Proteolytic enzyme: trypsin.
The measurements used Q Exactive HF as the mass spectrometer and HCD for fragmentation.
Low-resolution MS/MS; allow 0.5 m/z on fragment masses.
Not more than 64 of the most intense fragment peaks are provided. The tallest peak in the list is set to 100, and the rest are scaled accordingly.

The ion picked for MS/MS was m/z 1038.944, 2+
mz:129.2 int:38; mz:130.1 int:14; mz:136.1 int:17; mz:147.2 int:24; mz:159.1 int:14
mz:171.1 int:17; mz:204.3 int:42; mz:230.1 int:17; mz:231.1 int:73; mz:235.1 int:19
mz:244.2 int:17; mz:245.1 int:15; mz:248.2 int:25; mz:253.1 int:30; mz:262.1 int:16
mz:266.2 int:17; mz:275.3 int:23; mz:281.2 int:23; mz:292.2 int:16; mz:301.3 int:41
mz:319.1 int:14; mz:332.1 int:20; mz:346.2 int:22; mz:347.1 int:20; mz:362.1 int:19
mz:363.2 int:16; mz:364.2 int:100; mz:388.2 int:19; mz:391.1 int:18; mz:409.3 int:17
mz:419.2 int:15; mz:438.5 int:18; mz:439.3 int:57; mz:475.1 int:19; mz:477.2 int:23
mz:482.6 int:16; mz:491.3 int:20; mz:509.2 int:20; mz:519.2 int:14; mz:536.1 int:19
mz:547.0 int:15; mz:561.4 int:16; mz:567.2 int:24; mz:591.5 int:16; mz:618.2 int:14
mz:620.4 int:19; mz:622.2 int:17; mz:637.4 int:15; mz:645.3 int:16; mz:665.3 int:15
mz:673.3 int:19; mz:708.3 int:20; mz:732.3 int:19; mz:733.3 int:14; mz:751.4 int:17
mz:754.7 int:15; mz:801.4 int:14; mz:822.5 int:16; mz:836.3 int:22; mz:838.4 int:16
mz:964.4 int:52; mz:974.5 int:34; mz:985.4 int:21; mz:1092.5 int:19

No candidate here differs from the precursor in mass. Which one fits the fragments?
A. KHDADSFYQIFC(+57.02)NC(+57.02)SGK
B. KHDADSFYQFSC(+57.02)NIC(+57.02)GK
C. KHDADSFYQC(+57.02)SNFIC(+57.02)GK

KHDADSFYQFSC(+57.02)NIC(+57.02)GK, listed as B. Matched b and y ions per candidate: 11 for A, 17 for B and 13 for C.

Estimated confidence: 0.99
Ion assignments:
129.2 → y1-H2O
136.1 → imm Y
147.2 → y1
204.3 → y2
248.2 → b2-H2O
266.2 → b2
346.2 → y3-H2O
364.2 → y3
477.2 → y4
567.2 → b5
637.4 → b6-NH3
751.4 → y6
801.4 → b7
838.4 → y7
964.4 → b8
985.4 → y8
1092.5 → b9